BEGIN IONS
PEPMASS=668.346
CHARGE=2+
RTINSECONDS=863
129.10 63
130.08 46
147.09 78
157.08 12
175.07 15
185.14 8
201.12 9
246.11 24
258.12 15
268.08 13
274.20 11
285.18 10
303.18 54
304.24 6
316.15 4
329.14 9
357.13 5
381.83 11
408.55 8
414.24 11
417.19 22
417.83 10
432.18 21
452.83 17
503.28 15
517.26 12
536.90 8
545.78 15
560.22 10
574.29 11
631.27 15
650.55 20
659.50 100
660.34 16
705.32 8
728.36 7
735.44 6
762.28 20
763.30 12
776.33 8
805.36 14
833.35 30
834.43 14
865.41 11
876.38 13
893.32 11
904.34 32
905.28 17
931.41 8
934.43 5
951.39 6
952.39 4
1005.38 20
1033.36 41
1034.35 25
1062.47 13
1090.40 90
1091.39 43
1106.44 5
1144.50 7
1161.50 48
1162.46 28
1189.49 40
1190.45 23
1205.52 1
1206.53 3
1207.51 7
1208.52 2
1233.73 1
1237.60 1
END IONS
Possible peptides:
1. QRFQAMAAEGVK - 70%
2. RQFQAMAAEGVK - 30%
These differ by one swap of neighbours.
Precursor neutral mass: 1334.677 Da
Ions assigned (top candidate):
  129.10 y1-H2O
  147.09 y1
  246.11 y2
  268.08 b2-NH3
  285.18 b2
  303.18 y3
  381.83 b6++
  414.24 b3-H2O or y4-H2O
  417.19 b7++
  432.18 b3 or y4
  452.83 y9++ or b8++
  503.28 y5
  517.26 b9++ or y10-H2O++
  545.78 b10++
  560.22 b4
  574.29 y6
  631.27 b5
  659.50 precursor-H2O++
  705.32 y7
  762.28 b6
  763.30 b6 isotope
  776.33 y8
  805.36 a7
  833.35 b7
  834.43 b7 isotope
  876.38 a8
  904.34 y9 or b8
  1033.36 b9
  1034.35 b9 isotope
  1062.47 a10
  1090.40 b10
  1091.39 b10 isotope
  1189.49 b11
  1190.45 b11 isotope
  1207.51 y11
  1208.52 y11 isotope

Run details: Cleaved with trypsin. Instrument: Orbitrap Fusion (fragmentation by HCD). Fragments were measured at unit resolution, so match them within 0.5 m/z.